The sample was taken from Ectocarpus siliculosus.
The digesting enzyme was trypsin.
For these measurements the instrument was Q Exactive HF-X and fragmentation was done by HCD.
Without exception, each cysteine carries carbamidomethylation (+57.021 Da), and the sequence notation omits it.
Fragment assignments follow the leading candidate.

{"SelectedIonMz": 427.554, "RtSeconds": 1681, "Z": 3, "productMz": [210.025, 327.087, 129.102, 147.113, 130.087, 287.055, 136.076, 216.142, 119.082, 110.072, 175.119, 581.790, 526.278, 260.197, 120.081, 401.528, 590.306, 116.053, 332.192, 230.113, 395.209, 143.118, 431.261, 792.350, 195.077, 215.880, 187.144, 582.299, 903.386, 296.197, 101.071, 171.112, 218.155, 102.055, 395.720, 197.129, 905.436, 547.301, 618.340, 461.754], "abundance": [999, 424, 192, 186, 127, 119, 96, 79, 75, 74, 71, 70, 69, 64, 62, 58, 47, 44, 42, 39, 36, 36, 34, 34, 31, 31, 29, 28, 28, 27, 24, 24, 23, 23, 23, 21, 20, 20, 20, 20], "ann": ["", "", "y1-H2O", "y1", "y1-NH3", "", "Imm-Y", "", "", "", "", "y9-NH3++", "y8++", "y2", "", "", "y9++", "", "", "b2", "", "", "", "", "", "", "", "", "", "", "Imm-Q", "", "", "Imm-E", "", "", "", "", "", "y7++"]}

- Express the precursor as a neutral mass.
  The calculation (m/z − 1.00728) × 3 returns 1279.640 Da.

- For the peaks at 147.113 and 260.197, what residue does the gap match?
  Gap 113.084: leucine or isoleucine (L/I), residue mass 113.084.

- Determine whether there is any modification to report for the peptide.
  No, nothing to report.

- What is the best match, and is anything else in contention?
  TQEERDYVLK
Assignment confidence: secure

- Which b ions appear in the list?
  b2.

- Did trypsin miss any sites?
  1, namely after R5.

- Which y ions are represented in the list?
  y1, y2, y7, y8 and y9.